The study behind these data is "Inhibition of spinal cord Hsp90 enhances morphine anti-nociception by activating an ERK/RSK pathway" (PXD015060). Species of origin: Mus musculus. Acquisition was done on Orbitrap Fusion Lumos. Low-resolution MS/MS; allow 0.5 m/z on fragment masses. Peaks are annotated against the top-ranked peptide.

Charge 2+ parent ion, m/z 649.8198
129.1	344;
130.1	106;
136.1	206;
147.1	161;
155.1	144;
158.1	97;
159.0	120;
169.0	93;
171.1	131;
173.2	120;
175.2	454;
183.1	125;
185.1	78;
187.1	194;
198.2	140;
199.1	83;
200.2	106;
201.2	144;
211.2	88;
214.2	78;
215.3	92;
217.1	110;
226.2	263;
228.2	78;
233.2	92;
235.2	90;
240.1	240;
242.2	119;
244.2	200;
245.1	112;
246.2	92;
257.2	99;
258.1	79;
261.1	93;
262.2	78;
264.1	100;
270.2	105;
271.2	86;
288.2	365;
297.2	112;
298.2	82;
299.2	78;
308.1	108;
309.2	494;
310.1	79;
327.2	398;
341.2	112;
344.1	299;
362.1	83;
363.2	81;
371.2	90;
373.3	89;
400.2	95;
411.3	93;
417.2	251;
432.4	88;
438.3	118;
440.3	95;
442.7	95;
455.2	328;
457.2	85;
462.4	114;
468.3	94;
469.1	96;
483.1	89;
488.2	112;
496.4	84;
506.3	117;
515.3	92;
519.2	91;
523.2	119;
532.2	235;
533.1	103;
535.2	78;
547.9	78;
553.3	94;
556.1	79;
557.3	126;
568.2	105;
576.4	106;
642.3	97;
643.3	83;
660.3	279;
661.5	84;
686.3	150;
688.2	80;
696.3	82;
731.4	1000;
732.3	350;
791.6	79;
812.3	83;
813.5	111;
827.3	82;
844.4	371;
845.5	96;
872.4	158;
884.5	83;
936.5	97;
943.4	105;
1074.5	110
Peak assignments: 175.2 (y1); 288.2 (y2); 417.2 (y3); 532.2 (y4); 660.3 (y5); 731.4 (y6); 844.4 (y7); 327.2 (b3); 455.2 (b4); 568.2 (b5); 158.1 (y1-NH3); 270.2 (y2-H2O); 400.2 (y3-NH3); 642.3 (y5-H2O); 309.2 (b3-H2O); 171.1 (a2); 533.1 (y4+i); 661.5 (y5+i); 732.3 (y6+i); 845.5 (y7+i)
Potential peptides:
1. (-nh3)-QSQQIAQDELR [0.99]
Backbone bonds with an ion: 8 of 10; Taxon: Mus musculus; Neutral mass: 1297.625 Da; Order not shown by the fragments: Q1-Q3